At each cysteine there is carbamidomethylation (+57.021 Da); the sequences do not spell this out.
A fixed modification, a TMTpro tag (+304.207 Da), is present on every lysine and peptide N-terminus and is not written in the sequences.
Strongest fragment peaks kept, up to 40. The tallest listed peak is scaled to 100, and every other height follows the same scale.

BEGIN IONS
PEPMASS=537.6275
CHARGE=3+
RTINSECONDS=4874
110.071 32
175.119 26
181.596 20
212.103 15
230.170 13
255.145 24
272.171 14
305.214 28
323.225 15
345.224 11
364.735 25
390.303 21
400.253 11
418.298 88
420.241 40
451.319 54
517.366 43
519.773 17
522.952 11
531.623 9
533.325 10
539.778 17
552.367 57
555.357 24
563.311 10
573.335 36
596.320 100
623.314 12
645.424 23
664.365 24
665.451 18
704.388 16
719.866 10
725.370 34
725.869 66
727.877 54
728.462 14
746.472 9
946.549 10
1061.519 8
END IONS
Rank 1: DIPGLTDTTVPR with a sodium ion in place of a proton (+21.982 Da) (unlocalised) (40%)
Precursor neutral mass: 1609.861 Da
Interpreted peaks: y11²⁺ 596.320, b1 420.241, y5 573.335, tag ion 305.214, y1 175.119, y2-NH3 255.145, y10²⁺ 539.778, y2 272.171, b2 533.325, p-H2O³⁺ 531.623, y10-NH3 1061.519

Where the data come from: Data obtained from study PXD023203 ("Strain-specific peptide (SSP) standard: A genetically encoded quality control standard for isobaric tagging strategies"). The analysed material came from Mus musculus. Conditions of this sample: material: liver; mixed channels: liver from 8 mouse strains (129S1/SvImJ, A/J, C57BL/6J, CAST/EiJ, NOD/ShiLtJ, NZO/HlLtJ, PWK/PhJ, WSB/EiJ). The proteins underwent trypsin digestion. Instrument = Orbitrap Eclipse; fragmentation = HCD.